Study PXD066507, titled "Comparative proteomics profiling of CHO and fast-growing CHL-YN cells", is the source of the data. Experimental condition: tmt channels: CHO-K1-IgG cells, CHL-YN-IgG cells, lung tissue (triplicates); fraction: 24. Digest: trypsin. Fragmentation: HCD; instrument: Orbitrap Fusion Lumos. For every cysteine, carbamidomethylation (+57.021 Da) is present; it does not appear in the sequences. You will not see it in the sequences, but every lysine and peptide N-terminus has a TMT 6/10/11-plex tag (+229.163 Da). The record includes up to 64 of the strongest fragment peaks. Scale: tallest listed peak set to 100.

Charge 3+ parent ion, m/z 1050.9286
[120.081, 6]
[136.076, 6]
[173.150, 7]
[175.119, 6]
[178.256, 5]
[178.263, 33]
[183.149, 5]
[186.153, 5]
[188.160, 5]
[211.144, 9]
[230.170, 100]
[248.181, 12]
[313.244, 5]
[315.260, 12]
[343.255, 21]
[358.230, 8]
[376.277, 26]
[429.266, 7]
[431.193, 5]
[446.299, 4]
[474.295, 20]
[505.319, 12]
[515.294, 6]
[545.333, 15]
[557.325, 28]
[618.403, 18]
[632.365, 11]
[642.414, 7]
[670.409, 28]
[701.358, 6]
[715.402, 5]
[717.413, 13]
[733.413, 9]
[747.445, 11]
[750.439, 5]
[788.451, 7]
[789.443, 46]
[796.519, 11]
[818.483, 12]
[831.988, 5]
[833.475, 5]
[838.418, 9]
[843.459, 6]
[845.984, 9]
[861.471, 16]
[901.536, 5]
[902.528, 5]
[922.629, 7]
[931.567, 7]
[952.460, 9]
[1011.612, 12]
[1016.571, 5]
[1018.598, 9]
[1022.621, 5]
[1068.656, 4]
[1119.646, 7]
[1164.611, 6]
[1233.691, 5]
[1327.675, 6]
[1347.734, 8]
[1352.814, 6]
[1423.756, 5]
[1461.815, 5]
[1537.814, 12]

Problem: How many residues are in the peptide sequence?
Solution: 22 residues.

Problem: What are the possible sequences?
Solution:
1. LMASTQPFKDIINNTSLAELEK [very high, 99%]

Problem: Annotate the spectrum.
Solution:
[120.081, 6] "imm. F"
[136.076, 6] "none"
[173.150, 7] "none"
[175.119, 6] "none"
[178.256, 5] "none"
[178.263, 33] "none"
[183.149, 5] "none"
[186.153, 5] "none"
[188.160, 5] "none"
[211.144, 9] "none"
[230.170, 100] "cleaved tag"
[248.181, 12] "none"
[313.244, 5] "none"
[315.260, 12] "a1+"
[343.255, 21] "b1+"
[358.230, 8] "none"
[376.277, 26] "y1+"
[429.266, 7] "none"
[431.193, 5] "none"
[446.299, 4] "a2+"
[474.295, 20] "b2+"
[505.319, 12] "y2+"
[515.294, 6] "none"
[545.333, 15] "b3+"
[557.325, 28] "none"
[618.403, 18] "y3+"
[632.365, 11] "b4+"
[642.414, 7] "none"
[670.409, 28] "none"
[701.358, 6] "none"
[715.402, 5] "b5-H2O+"
[717.413, 13] "internal PFKD"
[733.413, 9] "b5+"
[747.445, 11] "y4+"
[750.439, 5] "none"
[788.451, 7] "none"
[789.443, 46] "b10++"
[796.519, 11] "none"
[818.483, 12] "y5+"
[831.988, 5] "none"
[833.475, 5] "a6+"
[838.418, 9] "none"
[843.459, 6] "b6-H2O+"
[845.984, 9] "b11++"
[861.471, 16] "b6+"
[901.536, 5] "none"
[902.528, 5] "b12++"
[922.629, 7] "none"
[931.567, 7] "y6+"
[952.460, 9] "none"
[1011.612, 12] "none"
[1016.571, 5] "b14++"
[1018.598, 9] "y7+"
[1022.621, 5] "none"
[1068.656, 4] "none"
[1119.646, 7] "y8+"
[1164.611, 6] "none"
[1233.691, 5] "y9+"
[1327.675, 6] "none"
[1347.734, 8] "y10+"
[1352.814, 6] "none"
[1423.756, 5] "none"
[1461.815, 5] "none"
[1537.814, 12] "none"
Further peaks fit a co-eluting peptide: QAQIPLAAVIKPFADIPSNETPLYLVNHGESGPVR, 4+, precursor 1050.84. Ions: y1+ 175.119, b2+ 429.266, y5+ 515.294, b3+ 557.325, b4+ 670.409, y7+ 701.358, y8+ 838.418, y9+ 952.460, b8+ 1022.621, y11+ 1164.611, y12+ 1327.675, y14+ 1537.814